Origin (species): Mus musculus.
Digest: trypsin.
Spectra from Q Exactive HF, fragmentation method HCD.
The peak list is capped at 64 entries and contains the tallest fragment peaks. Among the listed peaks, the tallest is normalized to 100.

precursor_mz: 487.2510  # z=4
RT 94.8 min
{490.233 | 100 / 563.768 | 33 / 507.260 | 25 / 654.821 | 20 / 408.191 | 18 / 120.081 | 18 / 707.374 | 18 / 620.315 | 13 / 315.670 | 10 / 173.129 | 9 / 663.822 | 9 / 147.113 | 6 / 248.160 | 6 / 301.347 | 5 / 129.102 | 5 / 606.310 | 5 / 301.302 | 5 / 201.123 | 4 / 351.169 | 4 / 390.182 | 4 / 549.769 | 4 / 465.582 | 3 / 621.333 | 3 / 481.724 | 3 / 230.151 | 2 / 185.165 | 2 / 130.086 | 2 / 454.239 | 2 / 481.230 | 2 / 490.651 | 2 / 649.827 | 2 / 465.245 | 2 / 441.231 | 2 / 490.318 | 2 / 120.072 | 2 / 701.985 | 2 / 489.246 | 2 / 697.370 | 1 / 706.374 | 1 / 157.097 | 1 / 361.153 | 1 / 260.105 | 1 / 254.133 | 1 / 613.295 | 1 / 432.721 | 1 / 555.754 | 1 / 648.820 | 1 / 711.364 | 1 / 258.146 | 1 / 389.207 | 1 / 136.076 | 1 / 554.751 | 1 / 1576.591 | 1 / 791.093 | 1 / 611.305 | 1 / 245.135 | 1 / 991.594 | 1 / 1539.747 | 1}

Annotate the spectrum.
immonium F 120.081, y1-H2O+ 129.102, y1-NH3+ 130.086, y1+ 147.113, VG internal 157.097, LS-CO internal 173.129, LS internal 201.123, y2-H2O+ 230.151, y2+ 248.160, y5++ 254.133, VGC internal 260.105, b5++ 315.670, y3+ 351.169, VGCT internal 361.153, b6++ 389.207, y4-H2O+ 390.182, y4+ 408.191, b7++ 432.721, b8-H2O++ 481.230, b8-NH3++ 481.724, y5-H2O+ 489.246, b8++ 490.233, y5+ 507.260, b9++ 563.768, b10-H2O++ 611.305, b10++ 620.315, y12-H2O++ 649.827, b11-H2O++ 654.821, b11++ 663.822, y7+ 707.374, b12-H2O++ 711.364

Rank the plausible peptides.
RRTTDFSDFLSIVGCTK (confidence 99%)

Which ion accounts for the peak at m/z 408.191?
mz=408.191; ion=y4+; description=the last 4 residues (GCTK), charge 1+